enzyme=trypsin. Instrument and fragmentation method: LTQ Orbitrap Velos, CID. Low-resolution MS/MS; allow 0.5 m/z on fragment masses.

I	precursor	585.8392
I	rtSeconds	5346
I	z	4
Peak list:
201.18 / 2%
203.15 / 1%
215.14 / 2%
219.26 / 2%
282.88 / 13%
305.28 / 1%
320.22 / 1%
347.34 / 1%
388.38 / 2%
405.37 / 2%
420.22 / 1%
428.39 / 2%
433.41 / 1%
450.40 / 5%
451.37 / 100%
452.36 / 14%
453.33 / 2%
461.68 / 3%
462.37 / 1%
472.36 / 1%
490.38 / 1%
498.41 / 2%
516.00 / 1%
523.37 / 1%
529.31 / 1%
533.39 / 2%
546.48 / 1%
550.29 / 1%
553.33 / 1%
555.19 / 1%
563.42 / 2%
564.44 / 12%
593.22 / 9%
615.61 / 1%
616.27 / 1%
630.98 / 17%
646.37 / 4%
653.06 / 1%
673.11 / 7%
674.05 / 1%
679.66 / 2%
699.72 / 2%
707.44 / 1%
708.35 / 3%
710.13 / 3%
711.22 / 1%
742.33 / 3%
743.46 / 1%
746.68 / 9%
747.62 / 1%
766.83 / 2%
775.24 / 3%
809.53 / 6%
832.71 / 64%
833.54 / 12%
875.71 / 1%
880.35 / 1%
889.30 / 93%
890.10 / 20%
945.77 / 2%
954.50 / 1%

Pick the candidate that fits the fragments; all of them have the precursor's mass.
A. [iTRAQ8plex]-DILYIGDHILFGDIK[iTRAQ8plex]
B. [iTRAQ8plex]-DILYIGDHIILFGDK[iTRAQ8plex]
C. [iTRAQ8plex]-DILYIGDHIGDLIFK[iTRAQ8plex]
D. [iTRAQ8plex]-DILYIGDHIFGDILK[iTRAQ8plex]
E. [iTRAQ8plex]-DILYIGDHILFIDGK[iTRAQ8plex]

Option: D; peptide: [iTRAQ8plex]-DILYIGDHIFGDILK[iTRAQ8plex]. Matched b and y ions: 16 for A, 12 for B, 13 for C, 18 for D and 12 for E.

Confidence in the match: confident, 99%
Annotation: y_1 451.37 | y_2 564.44 | y_2^2+ 282.88 | y_10^2+ 710.13 | b_2 533.39 | b_3 646.37 | b_4 809.53 | b_10^2+ 746.68 | b_11^2+ 775.24 | b_12^2+ 832.71 | b_13^2+ 889.30 | b_14^2+ 945.77 | y_1 M+1 452.36